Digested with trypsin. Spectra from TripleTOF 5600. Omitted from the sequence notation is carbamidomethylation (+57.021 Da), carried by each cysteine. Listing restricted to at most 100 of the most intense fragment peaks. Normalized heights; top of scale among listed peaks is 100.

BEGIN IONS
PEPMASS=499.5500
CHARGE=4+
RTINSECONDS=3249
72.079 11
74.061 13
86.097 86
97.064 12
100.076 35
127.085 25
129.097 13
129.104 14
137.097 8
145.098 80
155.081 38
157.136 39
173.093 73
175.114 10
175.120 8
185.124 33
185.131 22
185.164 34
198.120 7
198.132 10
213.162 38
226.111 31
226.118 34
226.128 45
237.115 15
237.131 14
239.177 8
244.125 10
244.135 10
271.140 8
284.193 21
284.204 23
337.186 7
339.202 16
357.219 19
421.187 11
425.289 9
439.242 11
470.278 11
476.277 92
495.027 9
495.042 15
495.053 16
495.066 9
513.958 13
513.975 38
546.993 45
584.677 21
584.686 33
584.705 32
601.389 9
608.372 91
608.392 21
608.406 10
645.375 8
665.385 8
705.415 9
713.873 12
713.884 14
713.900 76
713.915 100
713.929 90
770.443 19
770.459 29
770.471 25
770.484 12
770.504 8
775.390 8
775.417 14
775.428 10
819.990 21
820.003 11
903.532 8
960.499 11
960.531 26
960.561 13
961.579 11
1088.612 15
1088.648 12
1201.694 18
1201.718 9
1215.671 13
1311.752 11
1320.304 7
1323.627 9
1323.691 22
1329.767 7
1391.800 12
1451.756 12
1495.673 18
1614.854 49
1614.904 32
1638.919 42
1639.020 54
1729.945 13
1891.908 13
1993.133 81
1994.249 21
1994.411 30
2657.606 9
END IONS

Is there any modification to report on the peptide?
No reportable modification.

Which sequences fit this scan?
ATALVLPQLKGKLDGIAMR [0.99]

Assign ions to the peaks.
713.92: y13(2+), 476.28: y13(3+), 608.37: y17(3+), 86.10: immonium L/I, 145.10: a2, 173.09: b2, 546.99: y15(3+), 513.98: y14(3+), 155.08: b2-H2O, 226.12: b3-H2O, 584.69: y16(3+), 770.46: y14(2+), 960.53: y9, 819.99: y15(2+), 357.22: b4, 339.20: b4-H2O, 495.04: p-H2O(4+), 1088.61: y10, 237.13: y4-NH3(2+), 775.42: y7, 74.06: immonium T, 1311.75: y12-H2O, 72.08: immonium V, 244.13: b3, 1201.72: y11, 903.53: y17-NH3(2+), 175.12: y1, 665.39: y12(2+), 1329.77: y12

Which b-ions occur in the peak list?
b2, b3 and b4.